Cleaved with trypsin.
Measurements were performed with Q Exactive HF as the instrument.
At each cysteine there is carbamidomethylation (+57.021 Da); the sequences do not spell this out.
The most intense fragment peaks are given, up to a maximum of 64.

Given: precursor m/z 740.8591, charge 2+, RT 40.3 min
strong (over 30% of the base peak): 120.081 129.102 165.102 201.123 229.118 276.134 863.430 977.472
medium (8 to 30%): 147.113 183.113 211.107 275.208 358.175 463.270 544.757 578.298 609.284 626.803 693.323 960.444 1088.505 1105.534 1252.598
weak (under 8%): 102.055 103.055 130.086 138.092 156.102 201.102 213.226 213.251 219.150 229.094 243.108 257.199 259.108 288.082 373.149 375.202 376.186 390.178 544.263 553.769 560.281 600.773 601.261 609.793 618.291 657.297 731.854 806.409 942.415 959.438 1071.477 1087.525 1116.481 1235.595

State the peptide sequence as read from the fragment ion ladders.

The precursor's neutral mass is 1479.704 Da, given m/z 740.8591 and charge 2+.

The y series goes from the C-terminus, and its starting value is water plus a proton (19.018):
y1 147.113: +128.095 = K
y2 275.208: +128.095 = K
y4 463.270: +188.062 = a mass that would fit G + M, or S + T
y5 578.298: +115.028 = D
y6 693.323: +115.025 = D
y7 806.409: +113.086 = L/I
y8 863.430: +57.021 = G
y9 977.472: +114.042 = N
y10 1105.534: +128.062 = Q
y11 1252.598: +147.064 = F
From the final y ion to the whole peptide (MH+): 228.11 = a mass that would fit D + L/I, or E + V, or M + P

Take a proton (1.007) as the start and read the b series from the N-terminus:
b2 229.118: +228.111 = a mass that would fit D + L/I, or E + V, or M + P
b3 376.186: +147.068 = F
b5 618.291: +242.105 = a mass that would fit N + Q

What the steps support is {228.111}FQNGLDD{188.062}KK; they leave the rest open. Mass does not tell L from I, so L stands for either.

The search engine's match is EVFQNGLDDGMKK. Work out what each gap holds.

EV weighs 228.111, for the gap of 228.111.
GM weighs 188.062, for the gap of 188.062.
Calculated mass 1479.703 Da; observed 1479.704 Da.

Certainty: 99%
Fragment matches: a1 at 102.055, immonium F at 120.081, y1-H2O at 129.102, y1-NH3 at 130.086, y1 at 147.113, a2 at 201.123, b2-H2O at 211.107, b2 at 229.118, internal-QN at 243.108, y2-H2O at 257.199, y2 at 275.208, internal-FQ at 276.134, internal-DDG at 288.082, b3-H2O at 358.175, internal-VFQ at 375.202, b3 at 376.186, internal-FQN at 390.178, y4 at 463.270, y10-H2O²⁺ at 544.263, y10-NH3²⁺ at 544.757, y5-H2O at 560.281, y5 at 578.298, b5-NH3 at 601.261, b5 at 618.291, y11²⁺ at 626.803, b6-H2O at 657.297, y6 at 693.323, precursor-H2O²⁺ at 731.854, y7 at 806.409, y8 at 863.430, y9-NH3 at 960.444, y9 at 977.472, y10-H2O at 1087.525, y10-NH3 at 1088.505, y10 at 1105.534, y11 at 1252.598